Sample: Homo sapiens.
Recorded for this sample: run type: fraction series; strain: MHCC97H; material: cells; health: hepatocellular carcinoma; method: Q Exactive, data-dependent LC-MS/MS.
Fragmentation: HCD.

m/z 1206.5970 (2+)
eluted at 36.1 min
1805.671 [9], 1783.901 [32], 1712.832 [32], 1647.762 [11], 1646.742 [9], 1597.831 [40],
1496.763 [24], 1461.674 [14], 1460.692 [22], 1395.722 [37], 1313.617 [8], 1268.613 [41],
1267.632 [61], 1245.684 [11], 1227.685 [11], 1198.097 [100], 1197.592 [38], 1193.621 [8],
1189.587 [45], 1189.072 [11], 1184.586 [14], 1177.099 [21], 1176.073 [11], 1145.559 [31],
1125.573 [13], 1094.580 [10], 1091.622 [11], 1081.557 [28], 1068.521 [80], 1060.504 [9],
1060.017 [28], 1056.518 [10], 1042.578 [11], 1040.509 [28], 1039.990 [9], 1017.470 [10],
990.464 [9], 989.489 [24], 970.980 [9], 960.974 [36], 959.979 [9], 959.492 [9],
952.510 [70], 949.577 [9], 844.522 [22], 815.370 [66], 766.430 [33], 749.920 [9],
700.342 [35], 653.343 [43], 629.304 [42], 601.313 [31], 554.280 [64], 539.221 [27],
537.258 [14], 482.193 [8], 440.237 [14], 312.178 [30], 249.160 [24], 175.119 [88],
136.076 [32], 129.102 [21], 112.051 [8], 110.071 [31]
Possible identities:
- YIGTGHADTTKWEWLVNQHR 0.99
Monoisotopic mass: 2411.1771 Da
Share of listed intensity explained: 74%
Protein: Splicing factor 3B subunit 5 (SF3B5, Q9BWJ5)
Protein positions: 18-37
Organism: Homo sapiens
Observed mass: 2411.179 Da
Order taken from the database: Y1-I2, G3-T4
Labelled peaks: 110.071 [imm(H)], 136.076 [imm(Y)], 175.119 [y1+], 249.160 [a2+], 312.178 [y2+], 440.237 [y3+], 537.258 [y4-NH3+], 554.280 [y4+], 601.313 [a6+], 629.304 [b6+], 653.343 [y5+], 700.342 [b7+], 766.430 [y6+], 815.370 [b8+], 952.510 [y7+], 960.974 [y15++], 989.489 [y16++], 1017.470 [b10+], 1060.017 [y18-NH3++], 1068.521 [y18++], 1081.557 [y8+], 1145.559 [b11+], 1197.592 [prec-H2O++], 1198.097 [prec-NH3++], 1267.632 [y9+], 1313.617 [b12-H2O+], 1395.722 [y10+], 1460.692 [b13+], 1496.763 [y11+], 1597.831 [y12+], 1646.742 [b14+], 1712.832 [y13+], 1783.901 [y14+]